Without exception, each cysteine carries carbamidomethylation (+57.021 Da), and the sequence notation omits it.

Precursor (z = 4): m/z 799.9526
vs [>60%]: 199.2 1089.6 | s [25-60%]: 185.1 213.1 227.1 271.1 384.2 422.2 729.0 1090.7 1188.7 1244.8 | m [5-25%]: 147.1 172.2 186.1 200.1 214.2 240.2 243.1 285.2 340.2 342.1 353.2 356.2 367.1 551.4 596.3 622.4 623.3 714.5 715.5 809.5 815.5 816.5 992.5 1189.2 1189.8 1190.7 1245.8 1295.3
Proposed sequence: LLGNVLVIVLARHFGKEFTPELQAEFQK 90%
Molecular formula: C150H238N38O39
Backbone bonds with an ion: 7 of 27
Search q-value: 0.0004
Observed mass: 3195.781 Da
Stretches of unproven order: G3-T19, E21-Q23, F26-Q27
Peak identities: 147.1 is y1, 199.2 is a2, 227.1 is b2, 422.2 is y3, 551.4 is y4, 622.4 is y5, 992.5 is y8, 1089.6 is y9, 1090.7 is y9 iso1, 1244.8 is y21(2+) or b12-NH3

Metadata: The digestion used trypsin. Fragmentation was done with HCD. Fragment m/z values are accurate only to about 0.5.